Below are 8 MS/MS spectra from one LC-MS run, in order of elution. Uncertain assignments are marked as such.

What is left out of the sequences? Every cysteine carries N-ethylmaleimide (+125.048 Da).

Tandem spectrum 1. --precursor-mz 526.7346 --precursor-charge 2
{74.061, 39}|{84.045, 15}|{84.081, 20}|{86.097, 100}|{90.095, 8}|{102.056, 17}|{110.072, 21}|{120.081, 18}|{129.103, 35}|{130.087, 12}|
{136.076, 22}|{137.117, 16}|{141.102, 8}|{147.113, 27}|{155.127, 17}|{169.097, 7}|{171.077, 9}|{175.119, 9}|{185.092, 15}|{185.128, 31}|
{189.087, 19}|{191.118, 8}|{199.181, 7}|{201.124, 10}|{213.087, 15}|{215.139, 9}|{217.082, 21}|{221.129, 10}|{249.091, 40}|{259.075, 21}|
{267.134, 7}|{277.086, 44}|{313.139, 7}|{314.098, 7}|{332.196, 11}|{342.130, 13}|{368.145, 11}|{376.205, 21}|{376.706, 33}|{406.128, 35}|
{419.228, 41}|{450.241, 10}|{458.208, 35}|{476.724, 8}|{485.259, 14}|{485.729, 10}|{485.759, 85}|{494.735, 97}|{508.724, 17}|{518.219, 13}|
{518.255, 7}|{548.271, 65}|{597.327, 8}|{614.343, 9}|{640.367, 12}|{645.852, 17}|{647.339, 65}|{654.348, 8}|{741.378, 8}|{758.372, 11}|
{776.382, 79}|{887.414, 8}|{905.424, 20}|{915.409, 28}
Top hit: M[Oxidation]EEVESFR[Label:13C(6)15N(4)]
Posterior probability: 99%
Mods: oxidation on M1 and a heavy SILAC label on R8
Precursor neutral mass: 1051.455 Da
Residues whose order the peaks leave open: none
Peak labels: p-CH4SO²⁺ (494.74); y_6 (776.38); y_4 (548.27); y_5 (647.34); b_2 (277.09); y_3 (419.23); a_2 (249.09); b_3 (406.13); y_1 (185.13); b_2-H2O (259.08); y_7 (905.42); Imm-F (120.08); Imm-E (102.06); b_2-CH4SO (213.09); Imm-E-H2O (84.05); p-NH3²⁺ (518.22); b_3-CH4SO (342.13); y_6-H2O (758.37); y_2 (332.20); y_7-H2O (887.41)

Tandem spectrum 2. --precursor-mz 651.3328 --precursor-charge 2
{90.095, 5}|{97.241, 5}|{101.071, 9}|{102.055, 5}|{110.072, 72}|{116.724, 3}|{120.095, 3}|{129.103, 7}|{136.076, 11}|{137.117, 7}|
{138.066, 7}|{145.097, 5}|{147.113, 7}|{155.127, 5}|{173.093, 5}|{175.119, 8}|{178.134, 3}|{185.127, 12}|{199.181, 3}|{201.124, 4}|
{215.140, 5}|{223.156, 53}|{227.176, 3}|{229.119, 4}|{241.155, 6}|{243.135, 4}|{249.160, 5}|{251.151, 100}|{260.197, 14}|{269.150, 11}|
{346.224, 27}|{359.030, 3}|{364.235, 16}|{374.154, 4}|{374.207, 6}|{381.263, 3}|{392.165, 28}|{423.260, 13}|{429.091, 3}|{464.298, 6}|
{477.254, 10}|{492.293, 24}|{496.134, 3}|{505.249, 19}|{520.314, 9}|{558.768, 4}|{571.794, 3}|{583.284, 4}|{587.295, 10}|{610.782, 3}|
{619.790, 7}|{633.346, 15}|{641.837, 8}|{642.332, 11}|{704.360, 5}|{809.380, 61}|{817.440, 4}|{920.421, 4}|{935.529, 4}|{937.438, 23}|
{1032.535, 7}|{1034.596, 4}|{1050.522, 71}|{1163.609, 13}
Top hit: HLLQPEASSYR with an M+1 precursor
Posterior probability: 90%
Mods: none
Precursor neutral mass: 1300.651 Da (M+1 peak)
Residues whose order the peaks leave open: P5-E6, A7-Y10
Peak labels: b_2 (251.15); Imm-H (110.07); y_9 (1050.52); y_7 (809.38); a_2 (223.16); b_3-H2O (346.22); b_4 (492.29); y_8 (937.44); b_3 (364.24); y_10 (1163.61); Imm-Y (136.08); Imm-Q (101.07); y_1 (175.12); p-H2O²⁺ (641.84); a_4 (464.30); Imm-E (102.06); y_5 (583.28); y_8-NH3 (920.42); int. LL-CO (199.18); int. LL (227.18)

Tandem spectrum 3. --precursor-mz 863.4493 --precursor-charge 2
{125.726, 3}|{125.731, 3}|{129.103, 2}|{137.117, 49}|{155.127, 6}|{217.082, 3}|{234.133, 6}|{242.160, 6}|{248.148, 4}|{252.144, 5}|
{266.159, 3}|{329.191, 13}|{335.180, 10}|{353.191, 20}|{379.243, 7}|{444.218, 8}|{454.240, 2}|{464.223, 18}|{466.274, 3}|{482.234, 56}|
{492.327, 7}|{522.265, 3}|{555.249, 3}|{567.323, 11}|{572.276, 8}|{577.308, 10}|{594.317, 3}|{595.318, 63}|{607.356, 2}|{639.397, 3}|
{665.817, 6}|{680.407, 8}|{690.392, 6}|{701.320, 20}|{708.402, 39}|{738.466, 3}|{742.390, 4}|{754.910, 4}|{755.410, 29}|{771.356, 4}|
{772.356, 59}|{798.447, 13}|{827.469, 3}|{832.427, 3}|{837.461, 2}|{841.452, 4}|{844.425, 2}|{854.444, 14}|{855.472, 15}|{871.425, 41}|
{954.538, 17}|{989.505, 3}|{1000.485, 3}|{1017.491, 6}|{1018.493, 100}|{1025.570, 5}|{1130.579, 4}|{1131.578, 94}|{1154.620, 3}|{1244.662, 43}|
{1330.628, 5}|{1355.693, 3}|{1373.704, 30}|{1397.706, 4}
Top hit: TDK[Label:13C(6)15N(2)]EIIFVAEQDSSK[Label:13C(6)15N(2)]
Posterior probability: 99%
Mods: a heavy SILAC label on K3 and a heavy SILAC label on K15
Precursor neutral mass: 1724.884 Da
Residues whose order the peaks leave open: T1-D2
Peak labels: y_9 (1018.49); y_10 (1131.58); b_5 (595.32); y_7 (772.36); b_4 (482.23); y_1-H2O (137.12); y_11 (1244.66); y_8 (871.43); b_6 (708.40); y_12 (1373.70); y_13²⁺ (755.41); y_6 (701.32); b_3 (353.19); b_4-H2O (464.22); b_8 (954.54); b_7 (855.47); p-H2O²⁺ (854.44); y_3 (329.19); a_5 (567.32); b_5-H2O (577.31); b_3-H2O (335.18); y_5 (572.28); y_4 (444.22); a_6 (680.41); int. K[Label:13C(6)15N(2)]EI (379.24); int. K[Label:13C(6)15N(2)]EII (492.33); y_1 (155.13); b_6-H2O (690.39); y_2 (242.16); b_9 (1025.57); int. DK[Label:13C(6)15N(2)] (252.14); b_12 (1397.71); int. K[Label:13C(6)15N(2)]E-H2O (248.15); b_10 (1154.62); y_9-H2O (1000.49); b_2 (217.08); y_5-NH3 (555.25); y_12-H2O (1355.69); int. K[Label:13C(6)15N(2)]E (266.16); a_4 (454.24); b_7-H2O (837.46)

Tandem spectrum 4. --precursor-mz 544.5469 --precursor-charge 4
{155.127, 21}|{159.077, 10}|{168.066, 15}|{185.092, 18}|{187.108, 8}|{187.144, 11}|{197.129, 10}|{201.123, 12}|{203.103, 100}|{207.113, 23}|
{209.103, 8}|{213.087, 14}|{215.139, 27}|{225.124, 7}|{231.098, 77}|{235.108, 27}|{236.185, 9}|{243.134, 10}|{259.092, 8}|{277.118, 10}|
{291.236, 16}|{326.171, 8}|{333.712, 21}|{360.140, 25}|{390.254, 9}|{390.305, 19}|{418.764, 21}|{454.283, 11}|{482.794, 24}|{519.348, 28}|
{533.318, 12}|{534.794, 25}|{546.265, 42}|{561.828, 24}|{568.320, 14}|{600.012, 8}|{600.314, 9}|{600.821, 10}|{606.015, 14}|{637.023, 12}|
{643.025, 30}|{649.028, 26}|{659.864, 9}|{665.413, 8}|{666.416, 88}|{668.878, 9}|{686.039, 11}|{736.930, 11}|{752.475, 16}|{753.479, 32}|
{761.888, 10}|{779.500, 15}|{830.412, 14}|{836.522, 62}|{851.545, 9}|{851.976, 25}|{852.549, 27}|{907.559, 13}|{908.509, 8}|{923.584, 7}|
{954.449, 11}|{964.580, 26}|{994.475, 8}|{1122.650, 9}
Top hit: TEELTEK[Label:13C(6)15N(2)]DVGTGAGLFEVK[Label:13C(6)15N(2)]K[Label:13C(6)15N(2)]
Posterior probability: 99%
Mods: a heavy SILAC label on K7, a heavy SILAC label on K19 and a heavy SILAC label on K20
Precursor neutral mass: 2174.158 Da
Residues whose order the peaks leave open: T1-E2, T5-E6
Peak labels: a_2 (203.10); y_5 (666.42); b_2 (231.10); y_7 (836.52); y_4 (519.35); int. LT (215.14); y_9 (964.58); y_18³⁺ (649.03); y_16²⁺ (851.98); b_3 (360.14); y_9²⁺ (482.79); y_11²⁺ (561.83); y_5²⁺ (333.71); y_1 (155.13); y_7²⁺ (418.76); y_3 (390.31); y_2 (291.24); y_6 (779.50); y_16³⁺ (568.32); b_2-H2O (213.09); y_17³⁺ (606.02); y_8 (907.56); y_10²⁺ (533.32); y_8²⁺ (454.28); y_3-NH3²⁺ (187.14); b_8 (954.45); y_14²⁺ (736.93); int. FE (277.12); int. GT (159.08); int. LT-H2O (197.13); int. EL (243.13); int. VK[Label:13C(6)15N(2)] (236.19); y_13²⁺ (668.88); y_6²⁺ (390.25); y_11 (1122.65); int. EE (259.09); y_17²⁺ (908.51); int. EL-H2O (225.12)

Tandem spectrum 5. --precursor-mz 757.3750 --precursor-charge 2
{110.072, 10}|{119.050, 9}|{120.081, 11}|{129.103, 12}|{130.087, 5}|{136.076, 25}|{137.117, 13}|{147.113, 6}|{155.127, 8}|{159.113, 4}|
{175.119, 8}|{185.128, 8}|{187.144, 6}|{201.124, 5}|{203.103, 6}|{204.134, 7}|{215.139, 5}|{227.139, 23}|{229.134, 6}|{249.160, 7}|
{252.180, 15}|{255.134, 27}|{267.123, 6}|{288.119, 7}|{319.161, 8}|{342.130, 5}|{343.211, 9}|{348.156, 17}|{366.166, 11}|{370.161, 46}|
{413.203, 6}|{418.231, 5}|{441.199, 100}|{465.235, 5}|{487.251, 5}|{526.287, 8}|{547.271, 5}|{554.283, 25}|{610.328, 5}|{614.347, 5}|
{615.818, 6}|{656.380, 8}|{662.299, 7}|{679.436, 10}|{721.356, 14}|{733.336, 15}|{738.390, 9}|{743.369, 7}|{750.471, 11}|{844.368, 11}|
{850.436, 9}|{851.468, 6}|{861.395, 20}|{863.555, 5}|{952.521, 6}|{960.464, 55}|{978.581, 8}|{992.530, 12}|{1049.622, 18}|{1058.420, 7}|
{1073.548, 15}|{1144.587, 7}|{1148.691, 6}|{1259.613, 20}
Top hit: [Delta:H(2)C(2)]-VEDAIVQADEVDGK
Posterior probability: 85%
Also possible: another sequence or form (confidence 15%)
Mods: an acetaldehyde adduct on the N-terminus
Precursor neutral mass: 1512.735 Da
Residues whose order the peaks leave open: V1-E2
Peak labels: b_4 (441.20); y_9 (960.46); b_3 (370.16); b_2 (255.13); b_5 (554.28); a_2 (227.14); y_12 (1259.61); y_8 (861.40); y_10 (1073.55); y_7 (733.34); y_1-H2O (129.10); y_8-NH3 (844.37); int. AI (185.13); a_5 (526.29); y_3 (319.16); y_2 (204.13); y_11 (1144.59); y_6 (662.30); a_4 (413.20); y_1 (147.11); y_1-NH3 (130.09); y_4 (418.23); y_5 (547.27)

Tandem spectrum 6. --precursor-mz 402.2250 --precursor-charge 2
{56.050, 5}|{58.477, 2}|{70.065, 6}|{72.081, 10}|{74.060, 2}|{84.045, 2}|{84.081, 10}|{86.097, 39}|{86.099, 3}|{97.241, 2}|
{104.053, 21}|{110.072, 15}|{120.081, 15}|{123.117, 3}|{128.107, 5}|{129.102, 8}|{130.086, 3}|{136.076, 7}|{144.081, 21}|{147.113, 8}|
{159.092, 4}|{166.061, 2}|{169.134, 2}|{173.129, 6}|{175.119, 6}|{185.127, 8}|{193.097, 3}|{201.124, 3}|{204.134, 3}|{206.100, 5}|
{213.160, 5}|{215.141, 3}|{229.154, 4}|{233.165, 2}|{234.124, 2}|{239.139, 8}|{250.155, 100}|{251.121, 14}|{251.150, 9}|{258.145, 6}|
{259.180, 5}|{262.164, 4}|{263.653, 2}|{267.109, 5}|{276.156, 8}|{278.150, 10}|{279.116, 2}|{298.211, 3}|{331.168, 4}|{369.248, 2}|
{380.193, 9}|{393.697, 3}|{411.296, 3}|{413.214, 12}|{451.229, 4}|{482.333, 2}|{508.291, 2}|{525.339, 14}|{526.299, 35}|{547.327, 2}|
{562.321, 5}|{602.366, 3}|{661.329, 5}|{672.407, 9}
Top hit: MFGGLLR[Label:13C(6)15N(4)]
Posterior probability: 50%
Also possible: another sequence or form (confidence 50%)
Precursor neutral mass: 802.435 Da
Peak labels: Imm-L/I (86.10); Imm-M (104.05); Imm-F (120.08); y_5 (525.34); a_2 (251.12); y_6 (672.41); y_1 (185.13); y_3 (411.30); y_2 (298.21); b_2 (279.12)

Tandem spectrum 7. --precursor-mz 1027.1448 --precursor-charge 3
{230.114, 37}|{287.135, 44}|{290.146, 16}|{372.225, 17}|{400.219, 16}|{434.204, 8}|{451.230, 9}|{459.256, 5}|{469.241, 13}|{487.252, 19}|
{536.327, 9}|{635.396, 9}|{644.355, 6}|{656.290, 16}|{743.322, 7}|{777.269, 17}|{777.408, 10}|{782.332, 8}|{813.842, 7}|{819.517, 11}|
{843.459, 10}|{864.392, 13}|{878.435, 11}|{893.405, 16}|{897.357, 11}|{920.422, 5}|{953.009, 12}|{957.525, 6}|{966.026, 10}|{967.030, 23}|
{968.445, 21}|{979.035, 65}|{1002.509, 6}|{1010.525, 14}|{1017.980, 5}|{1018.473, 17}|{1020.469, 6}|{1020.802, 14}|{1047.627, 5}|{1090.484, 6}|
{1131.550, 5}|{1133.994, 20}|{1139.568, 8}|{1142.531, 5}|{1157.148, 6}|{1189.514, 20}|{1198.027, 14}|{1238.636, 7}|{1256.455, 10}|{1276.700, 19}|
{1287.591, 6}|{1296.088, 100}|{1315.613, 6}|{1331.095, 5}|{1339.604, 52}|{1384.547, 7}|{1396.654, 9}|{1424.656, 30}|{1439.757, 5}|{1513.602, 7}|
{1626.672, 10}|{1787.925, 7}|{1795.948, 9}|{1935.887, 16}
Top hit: TQGLSPVQSEDPVIIEKEDDDEFTDDR with an M+2 precursor
Posterior probability: 99%
Mods: none
Precursor neutral mass: 3078.413 Da (M+2 peak)
Residues whose order the peaks leave open: T1-Q2, P6-V7, E10-D11, P12-I14, E18-D20, E22-D25, D26-R27
Peak labels: y_22²⁺ (1296.09); y_23²⁺ (1339.60); b_3 (287.14); b_2 (230.11); y_25²⁺ (1424.66); y_16²⁺ (968.45); y_19²⁺ (1133.99); y_20-NH3²⁺ (1189.51); b_5 (487.25); a_4 (372.23); y_16 (1935.89); b_4 (400.22); y_2 (290.15); int. PVQSED (656.29); y_20²⁺ (1198.03); p-NH3³⁺ (1020.80); b_5-H2O (469.24); y_7 (897.36); y_10 (1256.46); y_13 (1626.67); y_6 (782.33); y_13²⁺ (813.84); y_12 (1513.60); y_11 (1384.55); y_18²⁺ (1090.48); p-H2O³⁺ (1020.47); b_11 (1142.53); a_5 (459.26); y_23-NH3²⁺ (1331.10)

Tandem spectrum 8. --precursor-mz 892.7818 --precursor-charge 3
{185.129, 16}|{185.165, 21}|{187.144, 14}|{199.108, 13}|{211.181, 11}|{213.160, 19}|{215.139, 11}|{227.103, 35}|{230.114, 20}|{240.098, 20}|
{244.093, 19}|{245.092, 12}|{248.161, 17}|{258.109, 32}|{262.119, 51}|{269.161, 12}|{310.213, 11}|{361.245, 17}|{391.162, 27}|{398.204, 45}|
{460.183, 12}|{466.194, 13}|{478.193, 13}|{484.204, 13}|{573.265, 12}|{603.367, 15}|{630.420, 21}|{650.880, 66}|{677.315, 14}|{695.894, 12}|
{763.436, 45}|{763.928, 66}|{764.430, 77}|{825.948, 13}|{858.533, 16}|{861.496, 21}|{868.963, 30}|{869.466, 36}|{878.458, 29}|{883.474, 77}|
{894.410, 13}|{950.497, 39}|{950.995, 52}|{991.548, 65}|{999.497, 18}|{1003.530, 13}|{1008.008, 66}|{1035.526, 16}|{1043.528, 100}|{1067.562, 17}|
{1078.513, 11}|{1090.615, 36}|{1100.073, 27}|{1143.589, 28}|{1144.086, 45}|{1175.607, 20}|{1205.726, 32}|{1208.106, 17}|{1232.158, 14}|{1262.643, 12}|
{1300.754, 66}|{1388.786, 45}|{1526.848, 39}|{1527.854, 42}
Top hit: FNQ[Deamidated]SLADYSSNENPHIIDGIVLTK
Posterior probability: 99%
Mods: deamidation on Q3
Precursor neutral mass: 2675.324 Da
Residues whose order the peaks leave open: F1-N2, S9-N13, P14-I16, I17-D18, G19-V21, T23-K24
Peak labels: y_19²⁺ (1043.53); y_18²⁺ (1008.01); y_17²⁺ 13C (951.00); b_2 (262.12); y_21²⁺ 13C (1144.09); y_17²⁺ (950.50); y_16²⁺ 13C (869.47); y_11 (1205.73); y_16²⁺ (868.96); y_21²⁺ (1143.59); b_3 (391.16); y_20²⁺ (1100.07); y_6 (630.42); y_18-NH3²⁺ (999.50); y_3 (361.25); y_2 (248.16); y_22²⁺ (1208.11); y_8 (858.53); y_11²⁺ (603.37); b_4 (478.19); b_5-H2O (573.27); b_2-NH3 (245.09); b_4-H2O (460.18)

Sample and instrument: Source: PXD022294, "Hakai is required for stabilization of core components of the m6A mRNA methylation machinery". This sample is of Drosophila melanogaster origin. Recorded for this sample: strain: S2R+; material: cells; silac mix: Hakai knockdown (heavy) vs lacZ control knockdown (light), forward. The digest was prepared with trypsin. Instrument: Q Exactive Plus (fragmentation by HCD).